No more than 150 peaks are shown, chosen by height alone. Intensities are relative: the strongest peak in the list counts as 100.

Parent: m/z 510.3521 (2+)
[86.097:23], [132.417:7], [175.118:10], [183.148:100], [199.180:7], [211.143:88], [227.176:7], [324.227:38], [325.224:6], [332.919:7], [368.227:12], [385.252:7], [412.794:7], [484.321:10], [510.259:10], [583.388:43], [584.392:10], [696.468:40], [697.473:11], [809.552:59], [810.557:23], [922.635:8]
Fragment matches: 175.118 is y1 +R; 385.252 is y3 +PL; 484.321 is y4 +V; 583.388 is y5 +V; 696.468 is y6 +L; 809.552 is y7 +L; 922.635 is y8 +L; 211.143 is b2 +PL; 324.227 is b3 +L; 368.227 is y3-NH3; 183.148 is a2; 199.180 is internal-LL-CO; 227.176 is internal-LL; 86.097 is imm L/I; 584.392 is y5 M+1; 697.473 is y6 M+1; 810.557 is y7 M+1
Interpretation: PLLLVVPLR, probability 99%
Modifications: none
Calculated mass: 1018.6903 Da
Mass error: -0.6 ppm
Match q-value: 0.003
Protein: Cysteine protease ATG4A (atg4a, Q6GPU1)
Residues: 222-230

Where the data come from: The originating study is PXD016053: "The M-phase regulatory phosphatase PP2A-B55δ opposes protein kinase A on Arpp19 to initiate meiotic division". The biological material was derived from Xenopus laevis. Enzyme: trypsin. Source instrument: Q Exactive Plus.